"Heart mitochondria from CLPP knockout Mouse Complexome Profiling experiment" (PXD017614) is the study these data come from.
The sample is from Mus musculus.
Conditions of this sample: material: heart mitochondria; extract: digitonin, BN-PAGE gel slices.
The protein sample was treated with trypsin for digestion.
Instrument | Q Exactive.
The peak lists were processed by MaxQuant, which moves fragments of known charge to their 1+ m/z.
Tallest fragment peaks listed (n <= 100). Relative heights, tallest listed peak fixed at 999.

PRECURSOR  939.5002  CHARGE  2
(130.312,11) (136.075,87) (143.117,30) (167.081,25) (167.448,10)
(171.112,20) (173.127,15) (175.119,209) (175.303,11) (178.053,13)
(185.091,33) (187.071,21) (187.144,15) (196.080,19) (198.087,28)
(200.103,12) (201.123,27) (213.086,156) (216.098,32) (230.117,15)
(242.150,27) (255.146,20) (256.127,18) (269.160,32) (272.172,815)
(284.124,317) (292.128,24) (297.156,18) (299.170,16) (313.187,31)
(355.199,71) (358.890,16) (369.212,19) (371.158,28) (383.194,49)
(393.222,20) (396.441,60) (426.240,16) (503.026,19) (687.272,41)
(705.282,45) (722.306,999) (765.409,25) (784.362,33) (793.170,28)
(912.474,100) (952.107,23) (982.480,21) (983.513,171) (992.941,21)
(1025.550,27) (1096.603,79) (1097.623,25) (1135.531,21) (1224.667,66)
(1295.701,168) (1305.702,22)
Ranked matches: {"LSPDAVAQLAFQMAFLR": "99%"}
Mods: none; Elemental formula: C86H136N22O23S; Calculated mass: 1876.9869 Da; Precursor mass error: -0.6 ppm; Share of listed intensity explained: 20%; Cleavages seen: 8 of 16; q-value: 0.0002; Source protein: Carnitine O-palmitoyltransferase 2, mitochondrial (Cpt2, P52825); Organism: Mus musculus
Interpreted peaks: 175.119 -> y1, 765.409 -> y6, 912.474 -> y7, 983.513 -> y8, 1096.603 -> y9, 1224.667 -> y10, 1295.701 -> y11, 201.123 -> b2, 173.127 -> a2